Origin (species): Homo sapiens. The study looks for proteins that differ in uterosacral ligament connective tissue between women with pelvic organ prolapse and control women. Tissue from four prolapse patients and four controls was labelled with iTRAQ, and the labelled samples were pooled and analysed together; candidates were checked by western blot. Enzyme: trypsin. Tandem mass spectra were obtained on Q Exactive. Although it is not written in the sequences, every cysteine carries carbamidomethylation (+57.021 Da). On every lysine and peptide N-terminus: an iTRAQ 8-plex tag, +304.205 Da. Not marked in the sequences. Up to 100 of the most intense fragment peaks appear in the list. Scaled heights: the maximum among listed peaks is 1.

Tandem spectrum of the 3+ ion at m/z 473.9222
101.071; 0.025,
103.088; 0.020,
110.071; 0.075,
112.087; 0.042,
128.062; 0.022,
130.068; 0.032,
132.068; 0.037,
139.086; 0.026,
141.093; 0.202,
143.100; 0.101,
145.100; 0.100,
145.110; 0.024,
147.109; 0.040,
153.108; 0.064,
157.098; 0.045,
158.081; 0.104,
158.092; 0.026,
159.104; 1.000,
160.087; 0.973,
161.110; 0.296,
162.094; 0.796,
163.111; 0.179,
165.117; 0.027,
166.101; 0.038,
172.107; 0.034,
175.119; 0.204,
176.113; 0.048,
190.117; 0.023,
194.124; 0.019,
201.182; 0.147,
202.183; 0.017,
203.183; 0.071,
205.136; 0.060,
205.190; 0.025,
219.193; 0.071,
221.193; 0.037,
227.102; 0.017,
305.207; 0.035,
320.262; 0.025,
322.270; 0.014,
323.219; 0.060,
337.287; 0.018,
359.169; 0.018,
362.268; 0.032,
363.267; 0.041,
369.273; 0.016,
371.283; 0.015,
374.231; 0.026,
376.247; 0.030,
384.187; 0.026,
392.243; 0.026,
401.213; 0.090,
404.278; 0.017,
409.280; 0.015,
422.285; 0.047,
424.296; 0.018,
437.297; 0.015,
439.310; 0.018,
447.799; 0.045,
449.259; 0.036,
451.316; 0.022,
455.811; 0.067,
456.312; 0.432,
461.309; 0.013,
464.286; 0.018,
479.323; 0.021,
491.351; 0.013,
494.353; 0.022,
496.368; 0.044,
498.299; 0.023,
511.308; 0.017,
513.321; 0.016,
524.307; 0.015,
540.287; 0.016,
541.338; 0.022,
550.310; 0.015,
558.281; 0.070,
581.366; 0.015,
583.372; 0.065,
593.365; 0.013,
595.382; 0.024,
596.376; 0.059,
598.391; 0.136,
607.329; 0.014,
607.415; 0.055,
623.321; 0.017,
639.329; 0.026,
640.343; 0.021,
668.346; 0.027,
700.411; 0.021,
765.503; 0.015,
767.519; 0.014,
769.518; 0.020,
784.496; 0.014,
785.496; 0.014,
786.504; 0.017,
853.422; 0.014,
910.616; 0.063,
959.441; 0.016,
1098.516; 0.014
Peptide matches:
1. SGTGQQRPER: fair, 70%
2. another sequence or form: speculative, 30%
Peaks accounted for:
175.12  y1
401.21  y3
112.09  Imm-R-NH3
449.26  b2
668.35  y5-NH3
158.09  y1-NH3
392.24  b1
384.19  y3-NH3
101.07  Imm-Q
623.32  b9++
540.29  y4-NH3
550.31  b3
853.42  y7-NH3
607.33  b4